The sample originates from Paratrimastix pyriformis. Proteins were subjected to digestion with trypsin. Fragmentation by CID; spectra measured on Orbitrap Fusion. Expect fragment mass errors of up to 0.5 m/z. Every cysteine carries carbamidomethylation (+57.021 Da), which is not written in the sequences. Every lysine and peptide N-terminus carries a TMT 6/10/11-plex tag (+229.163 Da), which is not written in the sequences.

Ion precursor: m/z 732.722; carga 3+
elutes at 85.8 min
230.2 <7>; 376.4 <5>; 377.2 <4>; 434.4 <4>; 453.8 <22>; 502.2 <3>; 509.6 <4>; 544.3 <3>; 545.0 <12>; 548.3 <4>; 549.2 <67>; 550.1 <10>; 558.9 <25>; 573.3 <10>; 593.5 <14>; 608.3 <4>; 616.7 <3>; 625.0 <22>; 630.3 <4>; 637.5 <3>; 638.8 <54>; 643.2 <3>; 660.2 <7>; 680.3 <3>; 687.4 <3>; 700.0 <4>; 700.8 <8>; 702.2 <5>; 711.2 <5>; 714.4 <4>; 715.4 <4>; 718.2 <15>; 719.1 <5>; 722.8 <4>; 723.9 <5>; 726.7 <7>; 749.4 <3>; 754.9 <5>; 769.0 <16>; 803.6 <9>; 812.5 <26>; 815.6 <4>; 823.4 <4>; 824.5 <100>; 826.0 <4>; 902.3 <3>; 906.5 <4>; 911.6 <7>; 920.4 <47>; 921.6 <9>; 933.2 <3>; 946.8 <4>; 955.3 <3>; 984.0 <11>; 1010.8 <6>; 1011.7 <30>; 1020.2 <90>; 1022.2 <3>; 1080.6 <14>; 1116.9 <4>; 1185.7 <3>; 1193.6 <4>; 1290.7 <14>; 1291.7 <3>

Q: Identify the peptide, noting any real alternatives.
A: GFDKPLCPYSPTAER
Match confidence: 99%

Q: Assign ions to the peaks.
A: 573.3 -> y5+, 660.2 -> y6+, 823.4 -> y7+, 920.4 -> y8+, 1080.6 -> y9+, 1193.6 -> y10+, 1290.7 -> y11+, 824.5 -> y12++, 549.2 -> b3+, 906.5 -> b4+, 453.8 -> b4++, 558.9 -> b6++, 638.8 -> b7++, 687.4 -> b8++, 769.0 -> b9++, 812.5 -> b10++, 911.6 -> b12++, 1011.7 -> b14++, 803.6 -> b10-H2O++, 550.1 -> b3+ 13C, 921.6 -> y8+ 13C, 1291.7 -> y11+ 13C

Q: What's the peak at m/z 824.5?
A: The ion y12++ accounts for m/z 824.5: the last 12 residues (KPLCPYSPTAER), charge 2+.

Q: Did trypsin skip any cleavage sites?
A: The peptide contains none.